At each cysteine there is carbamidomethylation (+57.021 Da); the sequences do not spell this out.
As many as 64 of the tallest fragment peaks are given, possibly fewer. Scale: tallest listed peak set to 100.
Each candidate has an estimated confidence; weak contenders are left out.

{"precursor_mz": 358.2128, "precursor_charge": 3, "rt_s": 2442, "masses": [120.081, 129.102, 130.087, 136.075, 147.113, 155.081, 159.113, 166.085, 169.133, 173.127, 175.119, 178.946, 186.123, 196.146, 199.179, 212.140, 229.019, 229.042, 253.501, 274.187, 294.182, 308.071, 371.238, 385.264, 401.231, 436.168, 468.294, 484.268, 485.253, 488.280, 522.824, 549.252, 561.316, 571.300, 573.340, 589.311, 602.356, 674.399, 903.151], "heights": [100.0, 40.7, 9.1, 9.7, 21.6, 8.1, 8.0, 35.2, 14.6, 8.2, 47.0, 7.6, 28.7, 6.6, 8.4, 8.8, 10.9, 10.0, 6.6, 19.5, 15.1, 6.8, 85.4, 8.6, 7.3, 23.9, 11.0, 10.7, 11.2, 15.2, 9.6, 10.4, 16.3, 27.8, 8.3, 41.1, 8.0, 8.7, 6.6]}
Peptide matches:
1. RPFTSIPVR (confidence 98%)
Modifications: none
Elemental formula: C49H81N15O12
Calculated mass: 1071.6189 Da
Precursor mass error: -2.2 ppm
Share of listed intensity explained: 53%
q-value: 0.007
From protein: Ras-specific guanine nucleotide-releasing factor 2 (RASGRF2, O14827)
Location: 688-696
Species: Homo sapiens
Order not shown by the fragments: R1-F3, T4-S5
Annotation: Imm-F = 120.081, y3 = 371.238, y1 = 175.119, b5 = 589.311, y3++ = 186.123, b5-H2O = 571.300, y2 = 274.187, a5 = 561.316, b4-NH3 = 485.253, b4-H2O = 484.268, b3 = 401.231

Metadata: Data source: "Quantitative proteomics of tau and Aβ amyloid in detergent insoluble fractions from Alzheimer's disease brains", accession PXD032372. Sample source (organism): Homo sapiens. Conditions of this sample: material: frontal cortex; clinical group: Alzheimer's disease. The sample was digested using trypsin. The fragmentation method was HCD, and the measurements were made on Orbitrap Eclipse.